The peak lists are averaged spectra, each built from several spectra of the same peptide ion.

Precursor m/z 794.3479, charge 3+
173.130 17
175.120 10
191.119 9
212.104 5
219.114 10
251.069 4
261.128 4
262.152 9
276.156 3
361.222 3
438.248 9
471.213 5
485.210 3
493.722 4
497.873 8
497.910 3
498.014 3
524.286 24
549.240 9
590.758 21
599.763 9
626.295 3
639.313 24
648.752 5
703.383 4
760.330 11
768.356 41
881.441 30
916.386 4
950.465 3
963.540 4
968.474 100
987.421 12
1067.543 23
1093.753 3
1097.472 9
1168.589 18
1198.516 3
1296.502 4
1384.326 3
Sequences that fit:
* FASTHTDSS(ph)AQTVSLEDYVSR (45%)
* FASTHTDS(ph)SAQTVSLEDYVSR (45%)
The peaks do not settle the modification site.
From protein: Chaperone protein HtpG (htpG, P0A6Z3); Location: 402-422; Organism: Escherichia coli
Peak identities, taking the likeliest candidate:
m/z 175.120: y1
m/z 191.119: a2
m/z 219.114: b2
m/z 262.152: y2
m/z 361.222: y3
m/z 524.286: y4
m/z 639.313: y5
m/z 648.752: b12-H2O++
m/z 760.330: b7
m/z 768.356: y6
m/z 881.441: y7
m/z 916.386: b9-H3PO4
m/z 950.465: y8-H2O
m/z 968.474: y8
m/z 987.421: b10-H3PO4
m/z 1067.543: y9
m/z 1168.589: y10
m/z 1296.502: b12-H2O

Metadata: Taxonomy: Escherichia coli. Peptide fragmentation: HCD.